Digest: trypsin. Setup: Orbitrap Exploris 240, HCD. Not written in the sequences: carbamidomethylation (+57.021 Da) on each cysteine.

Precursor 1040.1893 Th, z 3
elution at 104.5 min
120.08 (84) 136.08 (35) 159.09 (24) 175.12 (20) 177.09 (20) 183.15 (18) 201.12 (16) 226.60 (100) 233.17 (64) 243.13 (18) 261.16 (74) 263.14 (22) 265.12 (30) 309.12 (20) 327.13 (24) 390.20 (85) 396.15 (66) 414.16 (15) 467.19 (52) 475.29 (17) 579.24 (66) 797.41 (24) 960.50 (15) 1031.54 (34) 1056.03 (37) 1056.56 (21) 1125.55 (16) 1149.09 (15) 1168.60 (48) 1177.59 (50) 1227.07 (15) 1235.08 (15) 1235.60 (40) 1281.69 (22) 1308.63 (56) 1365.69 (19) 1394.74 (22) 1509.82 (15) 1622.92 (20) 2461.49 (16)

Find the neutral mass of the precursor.
3117.546 Da, obtained as 3 × (m/z − 1.00728).

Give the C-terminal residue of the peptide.
Arginine [R].

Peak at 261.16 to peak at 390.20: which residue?
With a residue mass of 129.04, glutamate (E) matches the gap of 129.04.

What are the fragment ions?
175.12  y1 +R
960.50  y8
1031.54  y9 +A
1168.60  y10 +H
1281.69  y11 +L
1394.74  y12 +L
1509.82  y13 +D
1056.03  y18(2+)
1177.59  y20(2+) +GW
1235.08  y21(2+) +D
1308.63  y22(2+) +F
261.16  b2 +LF
390.20  b3 +E
233.17  a2
243.13  internal EI
120.08  immonium F
159.09  immonium W

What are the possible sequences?
LFEIFDGWCDNVLDLLHATEEEAILR - secure, 99%

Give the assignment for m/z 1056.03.
m/z 1056.03, ion y18(2+), the last 18 residues (CDNVLDLLHATEEEAILR), charge 2+.

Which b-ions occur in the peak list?
b2 and b3.

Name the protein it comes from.
Zeaxanthin epoxidase, chloroplastic (ZEP, Q9FGC7), residues 326 to 351 (not unique: other genes encoding it, 3).

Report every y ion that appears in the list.
y1, y8, y9, y10, y11, y12, y13, y18, y20, y21 and y22.